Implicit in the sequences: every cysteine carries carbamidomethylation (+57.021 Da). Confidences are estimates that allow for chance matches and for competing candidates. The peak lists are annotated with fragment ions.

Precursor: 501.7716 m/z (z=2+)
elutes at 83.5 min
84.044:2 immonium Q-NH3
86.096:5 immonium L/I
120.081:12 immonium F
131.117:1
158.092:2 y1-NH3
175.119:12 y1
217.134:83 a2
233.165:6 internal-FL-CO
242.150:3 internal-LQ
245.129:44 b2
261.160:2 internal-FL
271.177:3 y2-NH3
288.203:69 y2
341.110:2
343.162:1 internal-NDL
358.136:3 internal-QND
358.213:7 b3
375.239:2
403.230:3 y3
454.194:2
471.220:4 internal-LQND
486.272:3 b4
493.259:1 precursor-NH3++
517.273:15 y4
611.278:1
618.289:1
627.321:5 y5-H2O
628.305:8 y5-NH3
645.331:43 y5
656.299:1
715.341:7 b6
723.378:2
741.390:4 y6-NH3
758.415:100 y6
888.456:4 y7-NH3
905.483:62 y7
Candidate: PFLQNDLR
Probability correct: 99%
Other contenders: nothing close
Monoisotopic mass: 1001.5294 Da
Error: -0.8 ppm
Intensity explained: 98%
Cleavages seen: 7 of 7
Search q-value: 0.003
Protein: 16 kDa subunit of oxygen evolving system of photosystem II (psbQ, Q7Y1T5)
Precursor neutral mass: 1001.529 Da
Cleavage: one end was not made by the enzyme
Residues the ladder does not order: none

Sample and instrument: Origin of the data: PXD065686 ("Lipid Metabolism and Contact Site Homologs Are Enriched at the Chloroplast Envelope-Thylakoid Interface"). The origin of the sample is Lathyrus oleraceus. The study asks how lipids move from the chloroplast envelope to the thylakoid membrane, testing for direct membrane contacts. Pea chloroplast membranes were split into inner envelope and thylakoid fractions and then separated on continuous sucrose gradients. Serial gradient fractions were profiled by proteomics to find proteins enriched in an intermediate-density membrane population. Conditions of this sample: material: chloroplast membrane fraction; extract: sucrose gradient membrane fraction, in-gel tryptic digest. The enzyme used for digestion was trypsin. Note that the instrument was Orbitrap Eclipse.